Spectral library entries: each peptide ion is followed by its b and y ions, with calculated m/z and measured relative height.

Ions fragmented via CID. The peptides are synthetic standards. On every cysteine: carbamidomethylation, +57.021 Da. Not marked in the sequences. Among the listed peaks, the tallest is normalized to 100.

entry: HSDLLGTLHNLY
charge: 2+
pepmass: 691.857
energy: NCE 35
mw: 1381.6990
mz_array: [225.098, 340.125, 409.208, 453.209, 487.756, 522.298, 544.778, 546.267, 566.293, 579.811, 601.320, 623.315, 659.351, 724.362, 760.399, 817.420, 837.446, 930.504, 974.505, 1043.588, 1088.548, 1158.615, 1245.647]
intensity_array: [3, 5, 2, 6, 15, 2, 78, 11, 14, 2, 100, 3, 6, 5, 2, 13, 13, 6, 10, 5, 1, 6, 5]
label: ["b2+", "b3+", "y3+", "b4+", "b9++", "y9++", "b10++", "y4+", "b5+", "y10++", "b11++", "b6+", "y5+", "b7+", "y6+", "y7+", "b8+", "y8+", "b9+", "y9+", "b10+", "y10+", "y11+"]

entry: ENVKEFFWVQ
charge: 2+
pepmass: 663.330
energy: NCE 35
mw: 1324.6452
mz_array: [244.093, 246.145, 343.161, 432.224, 471.256, 492.253, 540.761, 541.787, 579.293, 590.295, 598.809, 600.299, 726.361, 747.367, 855.404, 894.436, 983.499, 1080.515, 1082.567, 1179.583]
intensity_array: [7, 28, 6, 31, 6, 2, 19, 4, 37, 59, 12, 18, 12, 36, 17, 37, 17, 65, 13, 100]
label: ["b2+", "y2+", "b3+", "y3+", "b4+", "y7++", "b8++", "y8++", "y4+", "b9++", "y9++", "b5+", "y5+", "b6+", "y6+", "b7+", "y7+", "b8+", "y8+", "b9+"]

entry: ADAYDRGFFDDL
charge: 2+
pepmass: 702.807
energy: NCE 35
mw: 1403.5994
mz_array: [247.129, 258.108, 362.156, 375.164, 421.172, 448.698, 492.725, 509.224, 522.233, 536.199, 574.256, 579.746, 609.775, 637.260, 656.293, 667.288, 692.300, 713.314, 749.321, 869.415, 896.390, 984.442, 1043.458, 1147.505, 1158.485, 1218.543, 1273.512]
intensity_array: [13, 7, 12, 6, 5, 2, 3, 37, 16, 6, 10, 20, 27, 100, 14, 11, 19, 4, 6, 10, 85, 33, 57, 12, 43, 4, 10]
label: ["y2+", "b3+", "y3+", "b7++", "b4+", "b8++", "y8++", "y4+", "b9++", "b5+", "y9++", "b10++", "y10++", "b11++", "y5+", "y11++", "b6+", "y6+", "b7+", "y7+", "b8+", "y8+", "b9+", "y9+", "b10+", "y10+", "b11+"]

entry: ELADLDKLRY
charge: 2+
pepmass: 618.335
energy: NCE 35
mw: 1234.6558
mz_array: [243.134, 338.182, 404.240, 429.198, 451.266, 461.753, 497.272, 527.798, 553.814, 579.361, 657.309, 694.388, 807.472, 898.488, 922.499, 993.536]
intensity_array: [12, 24, 41, 12, 29, 24, 100, 88, 53, 76, 12, 59, 47, 6, 35, 41]
label: ["b2+", "y2+", "y6++", "b4+", "y3+", "y7++", "y8++", "b9++", "y9++", "y4+", "b6+", "y5+", "y6+", "b8+", "y7+", "y8+"]

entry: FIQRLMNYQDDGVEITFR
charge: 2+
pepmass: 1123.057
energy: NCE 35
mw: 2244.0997
mz_array: [423.235, 536.319, 545.319, 658.404, 665.362, 764.430, 789.444, 790.880, 821.452, 903.487, 928.952, 936.479, 992.981, 1036.001, 1049.523, 1051.505, 1066.550, 1179.564, 1194.609, 1309.636, 1342.627, 1424.663, 1456.670, 1481.684, 1580.753, 1587.711, 1700.795, 1709.795, 1822.879]
intensity_array: [2, 12, 3, 1, 3, 2, 3, 3, 100, 5, 2, 53, 2, 1, 2, 5, 4, 2, 3, 53, 4, 87, 5, 1, 3, 4, 4, 9, 2]
label: ["y3+", "y4+", "b4+", "b5+", "y5+", "y6+", "b6+", "b13++", "y7+", "b7+", "y15++", "y8+", "y16++", "b17++", "y17++", "y9+", "b8+", "y10+", "b9+", "b10+", "y11+", "b11+", "y12+", "b12+", "b13+", "y13+", "y14+", "b14+", "b15+"]

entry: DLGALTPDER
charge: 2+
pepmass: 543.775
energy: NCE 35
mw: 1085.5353
mz_array: [229.118, 286.140, 304.162, 357.177, 429.719, 470.261, 486.261, 516.241, 571.309, 617.289, 730.373, 783.388, 801.410, 858.432]
intensity_array: [10, 16, 5, 41, 8, 74, 2, 49, 36, 100, 67, 4, 6, 32]
label: ["b2+", "b3+", "y2+", "b4+", "y8++", "b5+", "y9++", "y4+", "b6+", "y5+", "y6+", "b8+", "y7+", "y8+"]

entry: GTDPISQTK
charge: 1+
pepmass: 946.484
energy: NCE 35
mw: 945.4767
mz_array: [376.219, 463.251, 484.240, 673.388, 699.331, 788.415, 800.378]
intensity_array: [1, 11, 2, 100, 8, 4, 6]
label: ["y3+", "y4+", "b5+", "y6+", "b7+", "y7+", "b8+"]

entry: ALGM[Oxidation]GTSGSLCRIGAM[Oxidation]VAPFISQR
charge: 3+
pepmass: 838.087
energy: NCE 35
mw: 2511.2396
mz_array: [303.178, 325.685, 374.211, 389.185, 390.210, 409.730, 446.207, 459.264, 503.294, 532.781, 547.254, 568.300, 596.811, 604.282, 634.286, 650.362, 653.353, 660.824, 689.334, 691.308, 724.853, 731.403, 747.415, 778.340, 798.371, 811.419, 818.452, 847.905, 867.961, 883.423, 891.424, 911.477, 917.520, 931.950, 939.987, 983.503, 1005.484, 1034.027, 1051.455, 1062.026, 1062.538, 1064.556, 1105.542, 1135.593, 1164.567, 1169.571, 1192.614, 1207.556, 1221.109, 1305.698, 1320.640, 1377.661, 1448.698]
intensity_array: [3, 1, 5, 7, 7, 3, 6, 2, 8, 2, 4, 4, 5, 8, 5, 7, 4, 11, 6, 6, 16, 20, 100, 6, 22, 53, 51, 5, 16, 58, 6, 17, 18, 6, 43, 47, 11, 8, 5, 5, 61, 18, 4, 10, 17, 2, 12, 5, 1, 3, 5, 3, 2]
label: ["y2+", "y5++", "y6++", "b4+", "y3+", "y7++", "b5+", "y8++", "y4+", "y9++", "b6+", "y10++", "y11++", "b12++", "b7+", "y5+", "y12++", "b13++", "b14++", "b8+", "b15++", "y13++", "y6+", "b9+", "b16++", "y14++", "y7+", "b17++", "y15++", "b18++", "b10+", "y16++", "y8+", "b19++", "y17++", "y18++", "b20++", "y19++", "b11+", "b21++", "y20++", "y9+", "b22++", "y10+", "y22++", "b23++", "y11+", "b12+", "y23++", "y12+", "b13+", "b14+", "b15+"]